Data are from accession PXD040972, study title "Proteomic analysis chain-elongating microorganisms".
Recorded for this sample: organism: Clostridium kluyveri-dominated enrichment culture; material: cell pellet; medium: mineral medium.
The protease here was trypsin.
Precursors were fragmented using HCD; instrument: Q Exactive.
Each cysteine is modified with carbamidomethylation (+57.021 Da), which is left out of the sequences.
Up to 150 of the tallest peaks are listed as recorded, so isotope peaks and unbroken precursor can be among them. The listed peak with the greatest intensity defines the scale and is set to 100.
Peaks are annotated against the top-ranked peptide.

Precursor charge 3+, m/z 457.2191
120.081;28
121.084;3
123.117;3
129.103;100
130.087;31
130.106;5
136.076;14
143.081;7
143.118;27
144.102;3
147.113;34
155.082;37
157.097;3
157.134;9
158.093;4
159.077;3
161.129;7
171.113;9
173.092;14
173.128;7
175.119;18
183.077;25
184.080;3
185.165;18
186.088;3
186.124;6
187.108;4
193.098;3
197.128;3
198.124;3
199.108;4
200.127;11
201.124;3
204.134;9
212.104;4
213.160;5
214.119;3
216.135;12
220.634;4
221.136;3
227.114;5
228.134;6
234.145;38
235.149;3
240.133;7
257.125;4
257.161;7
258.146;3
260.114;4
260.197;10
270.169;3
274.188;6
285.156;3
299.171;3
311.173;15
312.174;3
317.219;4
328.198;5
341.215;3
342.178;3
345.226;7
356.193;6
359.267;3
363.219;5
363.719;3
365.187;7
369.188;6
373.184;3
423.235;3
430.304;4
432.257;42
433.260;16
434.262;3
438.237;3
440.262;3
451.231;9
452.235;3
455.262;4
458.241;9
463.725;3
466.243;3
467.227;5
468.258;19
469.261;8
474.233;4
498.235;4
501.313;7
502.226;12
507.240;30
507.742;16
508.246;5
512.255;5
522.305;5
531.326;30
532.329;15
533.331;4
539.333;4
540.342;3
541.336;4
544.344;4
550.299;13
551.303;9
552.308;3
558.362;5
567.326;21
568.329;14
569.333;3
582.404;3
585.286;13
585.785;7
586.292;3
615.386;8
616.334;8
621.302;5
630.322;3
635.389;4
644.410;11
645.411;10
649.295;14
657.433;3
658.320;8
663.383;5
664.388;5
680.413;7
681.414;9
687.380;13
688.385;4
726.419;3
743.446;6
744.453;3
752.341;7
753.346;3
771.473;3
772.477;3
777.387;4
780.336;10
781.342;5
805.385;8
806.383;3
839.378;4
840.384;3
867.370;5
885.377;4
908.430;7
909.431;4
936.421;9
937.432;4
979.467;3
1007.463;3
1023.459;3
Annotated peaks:
ion	m/z
imm. F	120.081
imm. F iso1	121.084
y1-H2O	129.103
y1-NH3	130.087
y1-H2O iso1	130.106
y1	147.113
a2	173.092
b2-H2O	183.077
b2-H2O iso1	184.080
y2-H2O	216.135
AGV internal	228.134
y2	234.145
y2 iso1	235.149
y3	365.187
SRE internal	373.184
y7 2+	463.725
y8-H2O 2+	498.235
SREE internal	502.226
y8 2+	507.240
y8 2+ iso1	507.742
y8 2+ iso2	508.246
y4	512.255
y10 2+	585.286
y10 2+ iso1	585.785
y10 2+ iso2	586.292
y7-H2O	908.430
y7-H2O iso1	909.431
Sequence: EAGVSREEFMSK (confidence 0.99)
Neutral mass: 1368.635 Da | Order not fixed by the main ion series: E1-A2, G3-V4, R6-E8